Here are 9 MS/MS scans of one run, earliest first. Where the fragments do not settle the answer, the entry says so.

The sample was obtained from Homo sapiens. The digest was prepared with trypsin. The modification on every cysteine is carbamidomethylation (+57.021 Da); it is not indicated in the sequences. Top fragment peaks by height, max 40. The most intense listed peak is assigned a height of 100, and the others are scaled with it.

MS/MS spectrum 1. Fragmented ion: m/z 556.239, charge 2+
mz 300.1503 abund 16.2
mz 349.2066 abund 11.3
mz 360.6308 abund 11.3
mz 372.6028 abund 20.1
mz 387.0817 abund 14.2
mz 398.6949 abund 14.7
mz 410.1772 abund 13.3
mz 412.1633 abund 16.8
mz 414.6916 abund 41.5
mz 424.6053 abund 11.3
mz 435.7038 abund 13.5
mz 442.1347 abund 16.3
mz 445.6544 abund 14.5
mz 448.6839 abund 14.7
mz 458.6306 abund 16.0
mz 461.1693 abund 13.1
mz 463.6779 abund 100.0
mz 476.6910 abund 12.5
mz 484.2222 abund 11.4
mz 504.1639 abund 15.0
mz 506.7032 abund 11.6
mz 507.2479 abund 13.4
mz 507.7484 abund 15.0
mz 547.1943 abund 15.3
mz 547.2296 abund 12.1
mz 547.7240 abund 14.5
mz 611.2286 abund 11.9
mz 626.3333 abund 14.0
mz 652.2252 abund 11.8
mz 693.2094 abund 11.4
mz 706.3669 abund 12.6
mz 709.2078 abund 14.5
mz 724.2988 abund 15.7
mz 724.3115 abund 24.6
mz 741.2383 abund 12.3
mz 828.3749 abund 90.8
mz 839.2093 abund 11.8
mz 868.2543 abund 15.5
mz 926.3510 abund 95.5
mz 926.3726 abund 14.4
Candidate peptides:
1. GKPES[Phospho]EGEAK (uncertain)
Neutral mass: 1110.463 Da
Peak assignments: y8-H3PO4^2+ at 414.6916 | y8^2+ at 463.6779 | precursor-H3PO4^2+ at 507.2479 | precursor-H3PO4^2+ 13C at 507.7484 | precursor-H2O^2+ at 547.2296 | precursor-NH3^2+ at 547.7240 | internal PES[Phospho]EGE at 709.2078 | y8-H3PO4 at 828.3749 | y8 at 926.3510

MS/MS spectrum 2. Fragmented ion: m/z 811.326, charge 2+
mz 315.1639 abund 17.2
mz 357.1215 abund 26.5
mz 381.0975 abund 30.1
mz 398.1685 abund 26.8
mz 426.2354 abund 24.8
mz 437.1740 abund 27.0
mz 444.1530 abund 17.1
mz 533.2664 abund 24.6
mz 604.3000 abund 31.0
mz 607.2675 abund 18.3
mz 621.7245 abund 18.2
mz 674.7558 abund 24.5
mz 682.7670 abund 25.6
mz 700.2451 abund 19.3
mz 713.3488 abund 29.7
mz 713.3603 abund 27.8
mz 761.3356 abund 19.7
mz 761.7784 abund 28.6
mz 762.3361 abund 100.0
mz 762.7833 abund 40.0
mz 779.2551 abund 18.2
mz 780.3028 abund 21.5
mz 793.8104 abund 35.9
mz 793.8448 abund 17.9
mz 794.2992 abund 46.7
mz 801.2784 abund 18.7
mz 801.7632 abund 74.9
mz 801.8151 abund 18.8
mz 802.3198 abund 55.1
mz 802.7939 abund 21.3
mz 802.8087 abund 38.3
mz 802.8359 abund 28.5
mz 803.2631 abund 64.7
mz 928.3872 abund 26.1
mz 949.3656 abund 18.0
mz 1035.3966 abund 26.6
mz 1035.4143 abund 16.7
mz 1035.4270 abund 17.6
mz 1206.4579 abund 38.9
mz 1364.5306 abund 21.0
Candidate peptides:
1. EQGTGNSY[Phospho]TDTSGPK (favoured)
2. EQGTGNS[Phospho]YTDTSGPK (outside chance)
3. EQGTGNSYT[Phospho]DTSGPK (outside chance)
Same sequence; the site is what is uncertain.
Organism: Homo sapiens
Neutral mass: 1620.637 Da
Peak assignments for the first candidate: b4-H2O at 398.1685 | y13^2+ at 682.7670 | precursor-H3PO4^2+ at 762.3361 | precursor-H2O^2+ at 802.3198 | precursor-NH3^2+ at 802.8087 | y9 at 1035.3966 | y11 at 1206.4579 | y13 at 1364.5306

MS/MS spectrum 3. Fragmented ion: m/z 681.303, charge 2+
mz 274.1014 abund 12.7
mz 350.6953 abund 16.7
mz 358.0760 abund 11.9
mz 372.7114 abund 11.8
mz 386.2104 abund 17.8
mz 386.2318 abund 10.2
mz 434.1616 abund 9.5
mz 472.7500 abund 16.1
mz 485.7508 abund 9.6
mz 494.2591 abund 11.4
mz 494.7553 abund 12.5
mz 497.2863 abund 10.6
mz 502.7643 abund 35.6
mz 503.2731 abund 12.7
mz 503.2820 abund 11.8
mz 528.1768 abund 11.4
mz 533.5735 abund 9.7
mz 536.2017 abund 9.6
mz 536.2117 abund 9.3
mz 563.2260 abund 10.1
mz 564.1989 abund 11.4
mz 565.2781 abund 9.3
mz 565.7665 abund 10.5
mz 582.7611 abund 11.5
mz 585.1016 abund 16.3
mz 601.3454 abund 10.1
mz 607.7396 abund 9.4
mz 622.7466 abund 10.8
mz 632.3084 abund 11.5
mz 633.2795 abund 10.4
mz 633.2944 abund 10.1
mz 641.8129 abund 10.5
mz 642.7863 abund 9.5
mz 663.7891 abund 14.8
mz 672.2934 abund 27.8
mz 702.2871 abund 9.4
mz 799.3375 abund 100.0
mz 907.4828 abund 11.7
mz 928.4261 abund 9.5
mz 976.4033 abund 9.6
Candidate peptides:
1. Y[Phospho]NPYTTRPNR (probable)
Bond coverage: 4 of 9
Organism: Homo sapiens
Neutral mass: 1360.591 Da
Peak assignments: b2 at 358.0760 | y6^2+ at 372.7114 | y3 at 386.2104 | y8-NH3^2+ at 494.2591 | y8^2+ at 502.7643 | precursor-H3PO4^2+ at 632.3084 | precursor-H2O^2+ at 672.2934 | y7 at 907.4828 | b7 at 976.4033

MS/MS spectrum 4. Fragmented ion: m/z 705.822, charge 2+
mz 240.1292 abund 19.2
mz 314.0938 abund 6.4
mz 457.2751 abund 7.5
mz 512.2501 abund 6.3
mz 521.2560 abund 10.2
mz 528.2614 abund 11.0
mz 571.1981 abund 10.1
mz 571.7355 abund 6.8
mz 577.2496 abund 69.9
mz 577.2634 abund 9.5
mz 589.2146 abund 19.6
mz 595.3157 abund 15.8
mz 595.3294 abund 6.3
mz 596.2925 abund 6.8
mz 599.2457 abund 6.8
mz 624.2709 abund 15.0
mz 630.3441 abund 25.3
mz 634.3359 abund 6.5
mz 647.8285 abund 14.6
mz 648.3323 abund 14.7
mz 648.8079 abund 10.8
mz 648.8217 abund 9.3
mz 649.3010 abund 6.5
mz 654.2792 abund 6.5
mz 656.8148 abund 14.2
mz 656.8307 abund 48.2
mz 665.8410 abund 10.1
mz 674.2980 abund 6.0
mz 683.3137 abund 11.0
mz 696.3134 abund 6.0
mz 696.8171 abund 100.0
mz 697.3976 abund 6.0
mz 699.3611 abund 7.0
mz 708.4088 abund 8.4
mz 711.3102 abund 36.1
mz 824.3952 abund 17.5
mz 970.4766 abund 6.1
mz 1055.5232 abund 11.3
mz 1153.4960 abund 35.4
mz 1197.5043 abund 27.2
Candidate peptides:
1. EKPCVS[Phospho]PTVGEK (probable)
Bond coverage: 2 of 11
Organism: Homo sapiens
Neutral mass: 1409.629 Da
Peak assignments: y10-H3PO4^2+ at 528.2614 | y10^2+ at 577.2496 | b5-H2O at 596.2925 | y6 at 630.3441 | precursor-H3PO4^2+ at 656.8307 | b6-H3PO4 at 683.3137 | precursor-H2O^2+ at 696.8171 | y7-H3PO4 at 699.3611 | y10-H3PO4 at 1055.5232 | y10 at 1153.4960

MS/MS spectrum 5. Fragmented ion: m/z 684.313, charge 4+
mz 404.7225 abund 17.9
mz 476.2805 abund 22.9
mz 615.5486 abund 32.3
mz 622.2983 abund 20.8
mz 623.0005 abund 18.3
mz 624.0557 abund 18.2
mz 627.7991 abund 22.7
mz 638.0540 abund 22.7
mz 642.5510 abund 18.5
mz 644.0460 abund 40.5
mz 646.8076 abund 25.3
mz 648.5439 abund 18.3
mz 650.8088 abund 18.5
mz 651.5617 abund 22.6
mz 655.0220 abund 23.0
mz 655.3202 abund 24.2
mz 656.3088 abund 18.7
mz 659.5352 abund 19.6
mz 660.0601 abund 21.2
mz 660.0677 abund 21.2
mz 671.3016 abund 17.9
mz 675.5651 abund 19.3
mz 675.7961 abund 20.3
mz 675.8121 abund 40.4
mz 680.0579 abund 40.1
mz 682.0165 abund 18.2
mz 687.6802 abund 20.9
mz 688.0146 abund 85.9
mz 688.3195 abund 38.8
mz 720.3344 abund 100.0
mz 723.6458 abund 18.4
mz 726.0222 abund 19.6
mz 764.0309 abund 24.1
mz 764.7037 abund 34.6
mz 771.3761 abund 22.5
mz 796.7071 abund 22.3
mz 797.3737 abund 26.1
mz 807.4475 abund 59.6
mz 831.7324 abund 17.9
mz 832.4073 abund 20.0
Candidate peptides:
1. GSTTNDPPKQS[Phospho]PGSTS[Phospho]PKPPHTLSR (outside chance)
2. GSTTNDPPKQS[Phospho]PGS[Phospho]TSPKPPHTLSR (outside chance)
3. GS[Phospho]TTNDPPKQSPGSTS[Phospho]PKPPHTLSR (outside chance)
Same sequence; the site is what is uncertain.
Neutral mass: 2733.223 Da
Peak assignments for the first candidate: y4 at 476.2805 | precursor-NH3^4+ at 680.0579 | y19^3+ at 720.3344 | y14^2+ at 771.3761 | y21^3+ at 796.7071 | y7 at 807.4475

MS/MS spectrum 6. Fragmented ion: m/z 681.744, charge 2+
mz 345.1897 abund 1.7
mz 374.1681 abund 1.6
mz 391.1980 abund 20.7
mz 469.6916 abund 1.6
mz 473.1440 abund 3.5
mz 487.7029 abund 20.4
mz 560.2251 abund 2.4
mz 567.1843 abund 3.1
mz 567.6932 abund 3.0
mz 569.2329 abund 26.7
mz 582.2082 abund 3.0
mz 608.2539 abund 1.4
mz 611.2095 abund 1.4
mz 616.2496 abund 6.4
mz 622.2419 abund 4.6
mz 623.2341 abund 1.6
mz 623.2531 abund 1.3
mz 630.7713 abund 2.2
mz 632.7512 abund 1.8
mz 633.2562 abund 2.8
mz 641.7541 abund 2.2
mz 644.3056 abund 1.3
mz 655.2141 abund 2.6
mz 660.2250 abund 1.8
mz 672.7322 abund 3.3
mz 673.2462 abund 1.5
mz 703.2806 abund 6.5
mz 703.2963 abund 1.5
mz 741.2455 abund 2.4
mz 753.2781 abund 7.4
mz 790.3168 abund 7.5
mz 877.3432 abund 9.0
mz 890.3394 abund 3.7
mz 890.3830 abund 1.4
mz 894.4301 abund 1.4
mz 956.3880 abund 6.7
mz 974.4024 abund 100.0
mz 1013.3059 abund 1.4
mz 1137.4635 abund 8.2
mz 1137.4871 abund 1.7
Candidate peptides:
1. TQY[Phospho]HMGY[Phospho]FR (probable)
Bond coverage: 4 of 8
Organism: Homo sapiens
Neutral mass: 1361.473 Da
Peak assignments: b3 at 473.1440 | y7^2+ at 567.1843 | y4 at 622.2419 | precursor-H3PO4^2+ at 632.7512 | precursor-H3PO4^2+ 13C at 633.2562 | precursor-H2O^2+ at 672.7322 | b5 at 741.2455 | y5 at 753.2781 | y6 at 890.3394

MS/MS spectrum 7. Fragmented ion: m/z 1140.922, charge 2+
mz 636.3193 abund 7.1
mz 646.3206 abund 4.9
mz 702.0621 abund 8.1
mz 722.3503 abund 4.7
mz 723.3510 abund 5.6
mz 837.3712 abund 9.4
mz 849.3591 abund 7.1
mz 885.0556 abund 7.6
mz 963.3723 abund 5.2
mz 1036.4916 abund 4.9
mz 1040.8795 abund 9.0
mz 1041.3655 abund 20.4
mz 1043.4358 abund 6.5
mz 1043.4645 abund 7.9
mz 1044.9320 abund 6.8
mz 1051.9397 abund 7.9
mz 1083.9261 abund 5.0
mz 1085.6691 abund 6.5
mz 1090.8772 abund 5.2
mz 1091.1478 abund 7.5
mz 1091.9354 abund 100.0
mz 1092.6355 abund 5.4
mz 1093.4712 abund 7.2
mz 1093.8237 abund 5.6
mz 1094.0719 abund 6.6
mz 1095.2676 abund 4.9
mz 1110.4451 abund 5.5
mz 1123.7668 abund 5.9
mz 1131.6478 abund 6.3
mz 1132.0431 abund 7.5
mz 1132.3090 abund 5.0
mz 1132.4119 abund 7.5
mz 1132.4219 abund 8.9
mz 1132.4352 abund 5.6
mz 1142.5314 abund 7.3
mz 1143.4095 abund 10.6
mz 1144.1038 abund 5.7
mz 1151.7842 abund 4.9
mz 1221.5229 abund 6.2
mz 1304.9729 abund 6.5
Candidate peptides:
1. LSSSDRY[Phospho]S[Phospho]DASDDSFSEPR (outside chance)
2. LSSSDRYS[Phospho]DAS[Phospho]DDSFSEPR (outside chance)
3. LSSSDRY[Phospho]SDAS[Phospho]DDSFSEPR (outside chance)
Same sequence; the site is what is uncertain.
Neutral mass: 2279.829 Da
Peak assignments for the first candidate: b6 at 646.3206 | y6 at 722.3503 | y7 at 837.3712 | y17^2+ at 1040.8795 | precursor-H3PO4^2+ at 1091.9354 | precursor-NH3^2+ at 1132.4119

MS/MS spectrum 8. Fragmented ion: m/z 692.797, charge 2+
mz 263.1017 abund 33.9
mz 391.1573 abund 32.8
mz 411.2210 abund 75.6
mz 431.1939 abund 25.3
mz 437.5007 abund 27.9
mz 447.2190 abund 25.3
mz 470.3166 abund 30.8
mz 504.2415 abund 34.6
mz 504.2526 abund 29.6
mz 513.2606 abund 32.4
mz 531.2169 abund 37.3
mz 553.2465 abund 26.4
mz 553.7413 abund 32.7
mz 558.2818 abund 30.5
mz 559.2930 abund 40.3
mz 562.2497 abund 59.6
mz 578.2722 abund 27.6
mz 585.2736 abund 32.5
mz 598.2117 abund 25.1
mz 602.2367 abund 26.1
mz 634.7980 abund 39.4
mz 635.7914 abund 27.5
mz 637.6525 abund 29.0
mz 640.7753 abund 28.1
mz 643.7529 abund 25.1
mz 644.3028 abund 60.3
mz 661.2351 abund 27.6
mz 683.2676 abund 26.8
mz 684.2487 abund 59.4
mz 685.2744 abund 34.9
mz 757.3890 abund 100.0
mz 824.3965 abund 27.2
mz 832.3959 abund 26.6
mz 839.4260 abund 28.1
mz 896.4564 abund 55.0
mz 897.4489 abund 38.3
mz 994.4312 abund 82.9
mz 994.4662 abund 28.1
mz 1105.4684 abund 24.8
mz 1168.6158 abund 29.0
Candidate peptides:
1. DFQGT[Phospho]PTFTYK (probable)
Bond coverage: 4 of 10
Organism: Homo sapiens
Neutral mass: 1383.579 Da
Peak assignments: b2 at 263.1017 | b3 at 391.1573 | y3 at 411.2210 | internal PTFT at 447.2190 | b5-H3PO4 at 531.2169 | y4 at 558.2818 | y7-H3PO4 at 839.4260 | y8-H3PO4 at 896.4564 | y8 at 994.4312 | y9-NH3 at 1105.4684

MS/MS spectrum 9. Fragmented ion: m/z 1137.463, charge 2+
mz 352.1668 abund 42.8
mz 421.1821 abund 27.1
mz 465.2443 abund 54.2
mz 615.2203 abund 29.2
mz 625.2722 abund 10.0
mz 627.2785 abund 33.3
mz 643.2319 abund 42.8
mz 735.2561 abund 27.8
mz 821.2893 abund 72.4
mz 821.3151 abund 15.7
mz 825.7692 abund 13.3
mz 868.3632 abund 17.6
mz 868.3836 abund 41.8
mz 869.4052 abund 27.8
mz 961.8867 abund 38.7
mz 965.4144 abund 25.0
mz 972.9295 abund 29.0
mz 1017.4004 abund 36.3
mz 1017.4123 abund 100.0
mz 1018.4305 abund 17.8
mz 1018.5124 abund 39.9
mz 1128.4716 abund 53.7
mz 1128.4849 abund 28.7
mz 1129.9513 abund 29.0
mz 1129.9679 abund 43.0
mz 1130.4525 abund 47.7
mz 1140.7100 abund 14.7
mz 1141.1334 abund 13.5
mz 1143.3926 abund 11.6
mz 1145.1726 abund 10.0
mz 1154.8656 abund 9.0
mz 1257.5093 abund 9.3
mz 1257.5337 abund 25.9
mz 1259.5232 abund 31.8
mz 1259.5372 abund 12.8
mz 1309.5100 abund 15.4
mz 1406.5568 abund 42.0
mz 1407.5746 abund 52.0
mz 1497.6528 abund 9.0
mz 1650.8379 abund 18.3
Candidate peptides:
1. GFFICDQPYEPVSPY[Phospho]SCK (favoured)
Neutral mass: 2272.911 Da
Peak assignments: b3 at 352.1668 | b4 at 465.2443 | b5 at 625.2722 | y6 at 821.2893 | b7 at 868.3632 | y15^2+ at 961.8867 | b8 at 965.4144 | y8 at 1017.4123 | precursor-H2O^2+ at 1128.4716 | b9 at 1128.4849 | b10 at 1257.5337 | y10 at 1309.5100 | y11 at 1406.5568